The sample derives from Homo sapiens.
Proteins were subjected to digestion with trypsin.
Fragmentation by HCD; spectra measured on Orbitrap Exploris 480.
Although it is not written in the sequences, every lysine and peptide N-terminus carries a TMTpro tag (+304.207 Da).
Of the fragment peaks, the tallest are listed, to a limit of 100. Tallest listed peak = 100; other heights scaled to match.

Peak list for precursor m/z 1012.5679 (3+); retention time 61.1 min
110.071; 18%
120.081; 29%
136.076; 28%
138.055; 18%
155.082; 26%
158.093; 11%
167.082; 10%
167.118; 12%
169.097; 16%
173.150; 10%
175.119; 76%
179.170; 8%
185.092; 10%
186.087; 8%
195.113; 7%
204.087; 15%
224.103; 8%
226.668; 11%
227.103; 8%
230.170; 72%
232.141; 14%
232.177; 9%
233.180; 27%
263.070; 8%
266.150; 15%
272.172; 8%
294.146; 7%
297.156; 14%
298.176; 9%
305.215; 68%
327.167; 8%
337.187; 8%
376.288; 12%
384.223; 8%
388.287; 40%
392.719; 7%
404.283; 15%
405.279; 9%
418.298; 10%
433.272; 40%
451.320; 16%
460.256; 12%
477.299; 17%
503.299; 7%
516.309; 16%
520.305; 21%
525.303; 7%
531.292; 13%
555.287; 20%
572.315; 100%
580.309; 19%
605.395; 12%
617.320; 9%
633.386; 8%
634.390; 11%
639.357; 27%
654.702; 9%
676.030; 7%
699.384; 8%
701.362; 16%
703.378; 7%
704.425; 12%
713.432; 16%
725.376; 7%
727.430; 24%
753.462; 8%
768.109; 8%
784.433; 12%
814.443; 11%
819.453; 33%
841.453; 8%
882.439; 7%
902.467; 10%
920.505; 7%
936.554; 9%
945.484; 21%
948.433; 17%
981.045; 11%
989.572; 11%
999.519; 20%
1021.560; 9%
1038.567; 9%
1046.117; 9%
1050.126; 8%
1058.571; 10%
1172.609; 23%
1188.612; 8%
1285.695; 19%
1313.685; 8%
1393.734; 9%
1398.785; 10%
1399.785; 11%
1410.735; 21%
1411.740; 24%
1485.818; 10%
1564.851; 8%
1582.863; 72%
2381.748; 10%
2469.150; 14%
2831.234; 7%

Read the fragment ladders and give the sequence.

Precursor m/z 1012.5679, charge 3+, neutral mass 3034.682 Da.

y ions, from the C-terminus, starting at water plus a proton (19.018):
y1 175.119: +156.101 = R
y? 572.315: +397.196 = an unread stretch
y? 701.362: +129.047 = E
y? 814.443: +113.081 = L/I
y? 945.484: +131.041 = M
y? 1058.571: +113.087 = L/I
y? 1172.609: +114.038 = N
y? 1285.695: +113.086 = L/I
y? 1398.785: +113.090 = L/I
y? 1485.818: +87.033 = S
y? 1582.863: +97.045 = P
From the last y ion to the whole peptide (MH+): 1452.83 = an unread stretch

The b-ion series, read from the N-terminus, with a start of 1.007 (one proton):
b1 433.272: +432.265 = Q with the terminal +304.21
b2 520.305: +87.033 = S
b3 633.386: +113.081 = L/I
b4 704.425: +71.039 = A
b5 819.453: +115.028 = D
b6 920.505: +101.052 = T
b7 1021.560: +101.055 = T

Joining the ladders at b 1021.560 and y 1582.863: 432.27 = K(+304.21)

What the steps support is QSLADTTKPSLLNLMLE[397.196 Da]R; they leave the rest open. Read L as L or I.

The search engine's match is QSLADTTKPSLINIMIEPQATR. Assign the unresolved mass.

397.196 Da is PQAT, whose residues add up to 397.196.
Whole peptide: calculated 3034.698 Da, measured 3034.682.

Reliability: 99%
Explained peaks: y1 +R = 175.119, y5 = 572.315, y6 +E = 701.362, y7 +I = 814.443, y8 +M = 945.484, y9 +I = 1058.571, y10 +N = 1172.609, y11 +I = 1285.695, y12 +L = 1398.785, y13 +S = 1485.818, y14 +P = 1582.863, b1 +Q = 433.272, b2 +S = 520.305, b3 +L = 633.386, b4 +A = 704.425, b5 +D = 819.453, b6 +T = 920.505, b7 +T = 1021.560, b8++ +K = 727.430, b13++ = 989.572, b14++ +I = 1046.117, y1-NH3 = 158.093, y5-NH3 = 555.287, y14-H2O = 1564.851, a1 = 405.279, a3 = 605.395, internal PQA = 297.156, internal PSL = 298.176, internal PSLIN = 525.303, tag ion = 305.215, y12 13C = 1399.785